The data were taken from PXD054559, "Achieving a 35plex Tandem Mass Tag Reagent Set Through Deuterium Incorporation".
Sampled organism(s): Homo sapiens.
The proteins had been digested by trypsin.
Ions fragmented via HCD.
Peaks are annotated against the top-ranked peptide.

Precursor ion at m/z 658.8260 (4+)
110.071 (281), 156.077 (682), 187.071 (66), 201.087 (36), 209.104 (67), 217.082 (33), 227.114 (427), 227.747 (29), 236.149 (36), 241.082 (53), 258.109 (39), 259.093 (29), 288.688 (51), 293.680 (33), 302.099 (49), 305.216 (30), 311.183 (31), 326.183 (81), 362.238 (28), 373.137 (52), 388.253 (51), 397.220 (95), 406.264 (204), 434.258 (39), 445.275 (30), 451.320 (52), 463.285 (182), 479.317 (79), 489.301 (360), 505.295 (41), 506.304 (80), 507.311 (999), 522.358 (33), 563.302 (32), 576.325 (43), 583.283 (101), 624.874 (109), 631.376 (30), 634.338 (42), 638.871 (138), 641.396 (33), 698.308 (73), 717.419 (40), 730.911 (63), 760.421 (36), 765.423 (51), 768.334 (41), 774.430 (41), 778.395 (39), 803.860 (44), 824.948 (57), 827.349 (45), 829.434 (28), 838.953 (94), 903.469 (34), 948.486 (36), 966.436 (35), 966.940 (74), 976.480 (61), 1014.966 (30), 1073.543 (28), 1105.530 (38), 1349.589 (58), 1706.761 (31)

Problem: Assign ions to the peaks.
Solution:
mz,ion
156.077,y1 +H
227.114,y2 +A
326.183,y3 +V
397.220,y4 +A
583.283,y6 +GE
698.308,y7 +D
827.349,y8 +E
966.436,y19²⁺
1014.966,y20²⁺ +P
406.264,b1 +(tmtpro)-T
507.311,b2 +T
506.304,b7²⁺
638.871,b10²⁺ +PPA
730.911,b12²⁺ +PS
774.430,b13²⁺ +S
838.953,b14²⁺ +E
903.469,b15²⁺ +E
209.104,y2-H2O
489.301,b2-H2O
765.423,b13-H2O²⁺
479.317,a2
187.071,GE internal
201.087,EA internal
217.082,SE internal
241.082,EE-H2O internal
258.109,GEA internal
259.093,EE internal
302.099,EDG internal
311.183,PGR internal
373.137,DGEA internal
576.325,PGRPPA internal
110.071,immonium H
305.216,tag ion
966.940,y19²⁺+i

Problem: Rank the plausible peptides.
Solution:
- (tmtpro)-TTPPPGRPPAPSSEEEDGEAVAH (99%)

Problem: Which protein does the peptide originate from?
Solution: Protein LRATD2 (LRATD2, Q96KN1), residues 288 to 310.

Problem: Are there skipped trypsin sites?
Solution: None were missed.

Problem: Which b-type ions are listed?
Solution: b1, b2, b7, b10, b12, b13, b14 and b15.